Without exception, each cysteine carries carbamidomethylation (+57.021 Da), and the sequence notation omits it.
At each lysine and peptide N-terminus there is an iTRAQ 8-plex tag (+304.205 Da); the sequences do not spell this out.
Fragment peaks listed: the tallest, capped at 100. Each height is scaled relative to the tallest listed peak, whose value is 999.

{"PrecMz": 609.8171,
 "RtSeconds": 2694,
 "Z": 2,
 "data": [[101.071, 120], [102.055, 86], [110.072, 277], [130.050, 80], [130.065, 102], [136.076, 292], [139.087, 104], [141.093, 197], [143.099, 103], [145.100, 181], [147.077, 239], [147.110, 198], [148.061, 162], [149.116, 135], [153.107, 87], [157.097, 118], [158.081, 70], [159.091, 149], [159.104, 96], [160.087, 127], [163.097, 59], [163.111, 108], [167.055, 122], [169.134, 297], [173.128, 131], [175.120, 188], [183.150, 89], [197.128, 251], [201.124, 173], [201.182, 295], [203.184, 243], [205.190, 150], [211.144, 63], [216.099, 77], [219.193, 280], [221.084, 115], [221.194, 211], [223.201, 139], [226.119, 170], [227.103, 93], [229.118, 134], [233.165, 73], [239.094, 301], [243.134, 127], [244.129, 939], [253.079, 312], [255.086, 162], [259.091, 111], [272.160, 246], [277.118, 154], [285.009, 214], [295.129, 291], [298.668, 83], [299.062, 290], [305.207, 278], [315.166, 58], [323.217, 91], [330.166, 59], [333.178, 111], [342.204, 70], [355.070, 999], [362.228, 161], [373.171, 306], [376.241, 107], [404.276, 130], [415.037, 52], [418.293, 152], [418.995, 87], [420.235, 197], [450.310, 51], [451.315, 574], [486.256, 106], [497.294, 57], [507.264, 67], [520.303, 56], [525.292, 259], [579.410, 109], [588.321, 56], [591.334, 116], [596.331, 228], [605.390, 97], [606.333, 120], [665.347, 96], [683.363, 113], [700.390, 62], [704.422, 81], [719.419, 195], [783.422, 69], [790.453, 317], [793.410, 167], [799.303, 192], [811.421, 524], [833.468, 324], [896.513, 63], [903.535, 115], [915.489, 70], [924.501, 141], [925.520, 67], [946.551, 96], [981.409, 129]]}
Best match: GYASQLFE
Estimated probability: 99%
PTMs: only the fixed ones
Elemental formula: C49[13C]7H83N12[15N]O17
Monoisotopic mass: 1217.6235 Da
Precursor mass error: -3.2 ppm
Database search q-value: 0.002
Taxon: Penaeus vannamei
Neutral mass: 1217.620 Da
Cleavage: one end was not made by the enzyme
Peak labels:
| m/z | ion |
|---|---|
| 101.071 | imm Q |
| 102.055 | imm E |
| 130.050 | y1-H2O+ |
| 136.076 | imm Y |
| 148.061 | y1+ |
| 277.118 | y2-H2O+ |
| 295.129 | y2+ |
| 362.228 | b1+ |
| 497.294 | a2+ |
| 525.292 | b2+ |
| 596.331 | b3+ |
| 665.347 | b4-H2O+ |
| 683.363 | b4+ |
| 783.422 | a5+ |
| 793.410 | b5-H2O+ |
| 811.421 | b5+ |
| 896.513 | a6+ |
| 924.501 | b6+ |

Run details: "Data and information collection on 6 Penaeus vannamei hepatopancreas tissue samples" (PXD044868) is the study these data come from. In terms of species, the sample is from Penaeus vannamei. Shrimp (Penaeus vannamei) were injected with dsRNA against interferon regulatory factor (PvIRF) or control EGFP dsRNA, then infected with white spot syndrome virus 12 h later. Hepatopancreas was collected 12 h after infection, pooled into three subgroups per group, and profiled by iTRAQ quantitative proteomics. Experimental condition: material: hepatopancreas; treatment: white spot syndrome virus infection; time: 12 h post infection. Cleaved with trypsin. The instrument was Q Exactive HF.